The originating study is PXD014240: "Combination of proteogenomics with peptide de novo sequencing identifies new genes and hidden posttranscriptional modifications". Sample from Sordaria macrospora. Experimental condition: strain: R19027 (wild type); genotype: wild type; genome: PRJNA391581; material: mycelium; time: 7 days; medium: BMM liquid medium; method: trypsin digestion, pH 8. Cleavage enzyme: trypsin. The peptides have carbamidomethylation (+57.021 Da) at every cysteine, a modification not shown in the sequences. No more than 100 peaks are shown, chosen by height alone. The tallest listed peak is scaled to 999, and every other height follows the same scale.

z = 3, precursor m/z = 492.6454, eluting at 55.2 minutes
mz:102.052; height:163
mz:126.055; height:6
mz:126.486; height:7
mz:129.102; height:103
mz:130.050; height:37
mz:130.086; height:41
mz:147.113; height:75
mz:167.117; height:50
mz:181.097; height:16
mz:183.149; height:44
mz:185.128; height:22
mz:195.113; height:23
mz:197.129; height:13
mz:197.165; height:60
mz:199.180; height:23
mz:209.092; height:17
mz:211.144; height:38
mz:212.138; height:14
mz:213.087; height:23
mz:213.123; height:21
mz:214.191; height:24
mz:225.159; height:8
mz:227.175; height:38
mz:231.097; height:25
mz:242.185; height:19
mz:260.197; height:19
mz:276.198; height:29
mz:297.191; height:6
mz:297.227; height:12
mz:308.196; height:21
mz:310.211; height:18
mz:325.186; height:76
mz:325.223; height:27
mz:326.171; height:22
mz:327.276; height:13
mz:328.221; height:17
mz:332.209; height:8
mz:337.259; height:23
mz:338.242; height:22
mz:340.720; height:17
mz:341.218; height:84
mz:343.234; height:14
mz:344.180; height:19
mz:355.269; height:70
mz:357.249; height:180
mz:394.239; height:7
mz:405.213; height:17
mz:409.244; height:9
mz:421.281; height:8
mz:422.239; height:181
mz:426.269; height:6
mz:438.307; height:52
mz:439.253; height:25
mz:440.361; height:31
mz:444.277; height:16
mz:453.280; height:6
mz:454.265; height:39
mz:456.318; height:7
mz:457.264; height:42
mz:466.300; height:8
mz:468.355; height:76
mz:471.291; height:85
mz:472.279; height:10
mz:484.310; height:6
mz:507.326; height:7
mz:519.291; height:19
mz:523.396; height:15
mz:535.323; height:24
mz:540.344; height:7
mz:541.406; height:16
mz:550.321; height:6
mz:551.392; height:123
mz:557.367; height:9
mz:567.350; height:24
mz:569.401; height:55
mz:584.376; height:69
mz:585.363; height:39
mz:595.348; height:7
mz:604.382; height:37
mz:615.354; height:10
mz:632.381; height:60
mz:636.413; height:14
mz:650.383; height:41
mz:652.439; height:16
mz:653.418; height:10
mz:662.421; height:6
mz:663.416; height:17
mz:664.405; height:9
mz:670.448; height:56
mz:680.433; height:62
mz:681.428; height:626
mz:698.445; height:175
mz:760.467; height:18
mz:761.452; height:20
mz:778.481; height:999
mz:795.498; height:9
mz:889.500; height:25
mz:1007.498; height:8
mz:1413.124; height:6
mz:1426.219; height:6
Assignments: 129.102 is y1-18; 130.086 is y1-17; 147.113 is y1; 167.117 is internal-PP-28; 183.149 is internal-PL-28; 195.113 is internal-PP; 199.180 is internal-IL-28; 211.144 is internal-PL; 213.087 is internal-TE-18; 214.191 is a2; 225.159 is b2-17; 227.175 is internal-IL; 231.097 is internal-TE; 242.185 is b2; 260.197 is y2; 276.198 is b5-18^2; 308.196 is internal-PPL; 310.211 is internal-LLT-18; 325.186 is internal-PLN; 326.171 is internal-LTE-18; 327.276 is a3; 328.221 is internal-LLT; 337.259 is b3-18; 338.242 is b3-17; 340.720 is b6-18^2; 341.218 is y6^2; 344.180 is internal-LTE; 355.269 is b3; 357.249 is y3; 422.239 is internal-PPLN; 440.361 is a4; 453.280 is y4-18; 454.265 is y8^2; 457.264 is internal-LLTE; 468.355 is b4; 471.291 is y4; 519.291 is internal-PPLNP; 535.323 is internal-PLNPL; 541.406 is a5; 551.392 is b5-18; 567.350 is y5-17; 569.401 is b5; 584.376 is y5; 664.405 is y6-17; 670.448 is a6; 680.433 is b6-18; 681.428 is y6; 698.445 is b6; 761.452 is y7-17; 778.481 is y7; 795.498 is b7
Assignment: KILLTEPPLNPLK
Confidence: secure, 99%
Formula: C70H122N16O18
Calculated mass: 1474.9123 Da
Explained intensity: 80%
Cleavages seen: 11 of 12
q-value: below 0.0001
Source protein: Actin-related protein 2 (SMACR_06923, A0A8S8ZVW7)
Position in protein: 109-121
Order not fixed by the main ion series: K1-I2